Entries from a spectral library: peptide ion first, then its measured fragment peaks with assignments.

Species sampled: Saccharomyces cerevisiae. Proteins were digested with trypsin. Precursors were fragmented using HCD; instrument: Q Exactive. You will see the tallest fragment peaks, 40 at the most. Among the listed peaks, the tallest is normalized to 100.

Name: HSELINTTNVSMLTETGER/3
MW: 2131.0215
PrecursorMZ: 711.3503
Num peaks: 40
175.119 19 y1
216.098 6 internal-NT
255.145 7
283.139 5
303.213 15
347.850 9
361.181 8 y3
365.860 5
389.200 6 b7-H2O(2+)
430.719 19
439.722 7 b8-H2O(2+)
462.230 20 y4
467.228 20 b4
552.316 5 a5
555.286 18 b10(2+)
580.311 34 b5
581.284 6
591.274 29 y5
640.807 17
653.812 6
661.825 8
662.821 31
688.892 14
692.319 79 y6
694.345 28 b6
777.388 8 b7-H2O
795.400 16 b7
805.404 50 y7
878.426 12 b8-H2O
896.442 7 b8
936.454 38 y8
937.439 8
1005.462 7 y9-H2O
1010.493 18 b9
1023.475 100 y9
1122.546 19 y10
1146.541 7
1178.584 9 b11-H2O
1179.563 6 b11-NH3
1236.586 18 y11
Conf.: confident